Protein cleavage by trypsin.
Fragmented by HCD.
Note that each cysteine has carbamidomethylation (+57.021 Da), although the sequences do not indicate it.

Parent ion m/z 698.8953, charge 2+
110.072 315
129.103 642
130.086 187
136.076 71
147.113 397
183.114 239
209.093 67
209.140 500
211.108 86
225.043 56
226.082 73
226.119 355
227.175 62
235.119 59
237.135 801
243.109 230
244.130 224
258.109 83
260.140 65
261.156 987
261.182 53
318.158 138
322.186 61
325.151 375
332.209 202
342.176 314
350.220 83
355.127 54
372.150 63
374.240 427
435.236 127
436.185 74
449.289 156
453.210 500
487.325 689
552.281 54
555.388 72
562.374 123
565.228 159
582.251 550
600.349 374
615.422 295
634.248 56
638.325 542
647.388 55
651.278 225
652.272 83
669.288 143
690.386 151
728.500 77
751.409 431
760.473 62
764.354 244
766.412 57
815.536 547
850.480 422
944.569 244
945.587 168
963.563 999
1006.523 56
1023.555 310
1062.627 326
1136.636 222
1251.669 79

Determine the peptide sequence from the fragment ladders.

For the precursor at m/z 698.8953 in charge state 2+, the neutral mass is 1395.776 Da.

y series from the C-terminal end, starting value H2O + H+ (19.018):
y1 147.113: +128.095 = K
y2 261.156: +114.043 = N
y3 374.240: +113.084 = L/I
y4 487.325: +113.085 = L/I
y5 615.422: +128.097 = K
y6 728.500: +113.078 = L/I
y7 815.536: +87.036 = S
From the end of the y ladder to the whole peptide (MH+): 581.25 = an unread stretch

The b ions, taken from the N-terminus, build up from a proton (1.007):
b ion 211.108: +210.101 = an unread stretch
b ion 325.151: +114.043 = N
b ion 453.210: +128.059 = Q
b ion 582.251: +129.041 = E
b ion 669.288: +87.037 = S
b ion 1023.555: +354.267 = an unread stretch
b ion 1136.636: +113.081 = L/I
MH+ - H2O - last b ion: 242.14 = maybe E + L/I, or K + N; order not shown

Sequence with mass gaps: [gap 210.101]NQESLKLLNK. L = Leu or Ile.

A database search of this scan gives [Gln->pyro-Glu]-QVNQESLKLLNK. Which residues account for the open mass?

210.101 = [Gln->pyro-Glu]-QV (calculated 210.100)
Calculated mass 1395.772 Da; observed 1395.776 Da.

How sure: 99%
What each peak is:
* 147.113 = y1
* 261.156 = y2
* 374.240 = y3
* 487.325 = y4
* 615.422 = y5
* 728.500 = y6
* 815.536 = y7
* 211.108 = b2
* 325.151 = b3
* 453.210 = b4
* 582.251 = b5
* 669.288 = b6
* 1023.555 = b9
* 1136.636 = b10
* 129.103 = y1-H2O
* 130.086 = y1-NH3
* 244.130 = y2-NH3
* 436.185 = b4-NH3
* 565.228 = b5-NH3
* 651.278 = b6-H2O
* 764.354 = b7-H2O
* 1006.523 = b9-NH3
* 183.114 = a2
* 690.386 = parent-NH3²⁺
* 227.175 = internal-LL
* 243.109 = internal-NQ
* 258.109 = internal-QE
* 342.176 = internal-VNQ
* 372.150 = internal-NQE